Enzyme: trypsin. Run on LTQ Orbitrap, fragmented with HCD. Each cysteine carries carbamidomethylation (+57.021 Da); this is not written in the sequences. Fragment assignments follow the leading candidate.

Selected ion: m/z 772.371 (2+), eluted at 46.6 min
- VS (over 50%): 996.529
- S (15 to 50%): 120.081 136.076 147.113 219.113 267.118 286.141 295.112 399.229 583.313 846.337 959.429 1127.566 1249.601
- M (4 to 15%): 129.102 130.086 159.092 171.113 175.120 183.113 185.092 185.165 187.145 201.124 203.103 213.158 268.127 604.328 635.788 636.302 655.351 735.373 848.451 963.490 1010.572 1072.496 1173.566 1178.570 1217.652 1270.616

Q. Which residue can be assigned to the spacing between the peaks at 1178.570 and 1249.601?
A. The match is alanine (A): gap 71.031, residue mass 71.037.

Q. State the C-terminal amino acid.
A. K, lysine.

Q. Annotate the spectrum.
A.
147.113  y_1
604.328  y_5
735.373  y_6
848.451  y_7
963.490  y_8
1178.570  y_10
1249.601  y_11
295.112  b_2
129.102  y_1-H2O
130.086  y_1-NH3
267.118  a_2
136.076  imm. Y

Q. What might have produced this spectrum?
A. YMATNDLMSELQK
Posterior probability: 90%

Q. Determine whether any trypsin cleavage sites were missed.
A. Missed cleavages: none.

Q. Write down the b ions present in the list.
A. b2.

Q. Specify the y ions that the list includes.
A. y1, y5, y6, y7, y8, y10 and y11.

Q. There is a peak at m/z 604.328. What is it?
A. For m/z 604.328, the assignment is y_5: the last 5 residues (SELQK), charge 1+.